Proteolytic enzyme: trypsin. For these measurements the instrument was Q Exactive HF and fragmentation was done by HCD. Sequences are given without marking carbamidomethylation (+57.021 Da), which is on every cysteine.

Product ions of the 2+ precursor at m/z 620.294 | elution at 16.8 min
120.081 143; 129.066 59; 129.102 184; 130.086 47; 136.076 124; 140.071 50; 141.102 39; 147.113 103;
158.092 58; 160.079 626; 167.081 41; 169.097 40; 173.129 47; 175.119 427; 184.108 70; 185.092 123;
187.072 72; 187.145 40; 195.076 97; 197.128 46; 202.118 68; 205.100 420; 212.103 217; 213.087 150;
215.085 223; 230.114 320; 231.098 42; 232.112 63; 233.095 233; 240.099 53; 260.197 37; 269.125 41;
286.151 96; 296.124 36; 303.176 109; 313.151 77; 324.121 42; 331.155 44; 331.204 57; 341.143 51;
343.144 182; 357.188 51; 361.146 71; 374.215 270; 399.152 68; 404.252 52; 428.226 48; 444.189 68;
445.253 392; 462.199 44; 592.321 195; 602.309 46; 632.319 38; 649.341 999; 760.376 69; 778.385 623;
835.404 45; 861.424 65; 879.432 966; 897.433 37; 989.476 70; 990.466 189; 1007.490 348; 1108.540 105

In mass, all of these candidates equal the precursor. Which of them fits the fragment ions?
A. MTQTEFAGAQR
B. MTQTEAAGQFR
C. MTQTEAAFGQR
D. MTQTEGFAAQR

Best fit: D

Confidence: near certain, 99%
Assigned peaks: 175.119 -> y1; 303.176 -> y2; 374.215 -> y3; 445.253 -> y4; 592.321 -> y5; 649.341 -> y6; 778.385 -> y7; 879.432 -> y8; 1007.490 -> y9; 1108.540 -> y10; 233.095 -> b2; 462.199 -> b4; 158.092 -> y1-17; 286.151 -> y2-17; 357.188 -> y3-17; 428.226 -> y4-17; 632.319 -> y6-17; 760.376 -> y7-18; 861.424 -> y8-18; 989.476 -> y9-18; 990.466 -> y9-17; 215.085 -> b2-18; 343.144 -> b3-18; 444.189 -> b4-18; 205.100 -> a2; 187.072 -> int. EG; 202.118 -> int. TQ-28; 212.103 -> int. TQ-18; 213.087 -> int. TE-18; 230.114 -> int. TQ; 231.098 -> int. TE; 120.081 -> F immonium